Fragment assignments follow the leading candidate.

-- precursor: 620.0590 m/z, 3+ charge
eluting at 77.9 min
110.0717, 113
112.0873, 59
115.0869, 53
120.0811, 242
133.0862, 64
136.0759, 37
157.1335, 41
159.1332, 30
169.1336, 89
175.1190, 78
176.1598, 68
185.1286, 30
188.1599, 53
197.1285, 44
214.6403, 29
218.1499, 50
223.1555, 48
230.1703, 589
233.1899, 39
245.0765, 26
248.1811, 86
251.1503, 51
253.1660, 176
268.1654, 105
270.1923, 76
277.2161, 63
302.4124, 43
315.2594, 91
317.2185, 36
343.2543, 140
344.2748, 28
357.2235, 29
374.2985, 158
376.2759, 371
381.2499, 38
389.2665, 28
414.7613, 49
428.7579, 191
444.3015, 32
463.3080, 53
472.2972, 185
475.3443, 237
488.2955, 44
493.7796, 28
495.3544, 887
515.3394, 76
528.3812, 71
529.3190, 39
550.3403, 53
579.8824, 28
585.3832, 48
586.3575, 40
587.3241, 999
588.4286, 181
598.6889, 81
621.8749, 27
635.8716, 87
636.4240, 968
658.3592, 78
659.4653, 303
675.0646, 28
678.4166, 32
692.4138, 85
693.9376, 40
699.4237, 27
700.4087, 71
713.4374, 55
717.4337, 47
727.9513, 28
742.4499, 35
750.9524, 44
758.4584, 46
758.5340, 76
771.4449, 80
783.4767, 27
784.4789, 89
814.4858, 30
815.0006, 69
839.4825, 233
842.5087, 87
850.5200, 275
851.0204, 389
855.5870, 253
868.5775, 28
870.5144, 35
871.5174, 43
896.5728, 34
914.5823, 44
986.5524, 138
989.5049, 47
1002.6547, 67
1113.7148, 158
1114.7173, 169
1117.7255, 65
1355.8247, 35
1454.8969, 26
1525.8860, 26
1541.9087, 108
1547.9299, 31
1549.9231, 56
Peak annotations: Imm-R-17 = 112.0873, Imm-F = 120.0811, int AL-28 = 157.1335, int PV-28 = 169.1336, int AL = 185.1286, int PV = 197.1285, whole tag = 230.1703, int ED = 245.0765, int PVA = 268.1654, int IR = 270.1923, a1 = 315.2594, b1 = 343.2543, y1 = 376.2759, int PVAL = 381.2499, b5^2+ = 428.7579, a2 = 444.3015, b2 = 472.2972, y2 = 475.3443, b6-17^2+ = 493.7796, y8^2+ = 579.8824, b3 = 587.3241, y3 = 588.4286, b9^2+ = 635.8716, y9^2+ = 636.4240, y4 = 659.4653, b10^2+ = 692.4138, y10^2+ = 693.9376, b4 = 700.4087, y11^2+ = 758.4584, y5 = 758.5340, b5-17 = 839.4825, y6 = 855.5870, b6-17 = 986.5524, y7 = 1002.6547
Candidates: {"(+229.16)-LEDIRFPVALVK(+229.16)": 0.99}
Formula: C82[13C]8H150N18[15N]2O21 | Precursor mass error: +3.1 ppm | Matched intensity: 55% | Neutral mass: 1857.155 Da | Order not shown by the fragments: none
Likely also present: (+229.16)-LEIQAIAEDVSSK(+229.16)/3 at m/z 621.03, with y2 = 463.3080, y3 = 550.3403, b3 = 585.3832, b4 = 713.4374, b5 = 784.4789

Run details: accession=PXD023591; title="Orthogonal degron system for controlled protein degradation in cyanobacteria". Sample: Synechococcus elongatus PCC 7942 = FACHB-805. Experimental condition: strain: PCC 7942; method: TMT labelling, nanoLC-MS/MS Q Exactive HF-X, HCD DDA; mixed conditions: uninduced, 2 h induced, 4 h induced degron system (3 replicates each). Cleavage enzyme: trypsin.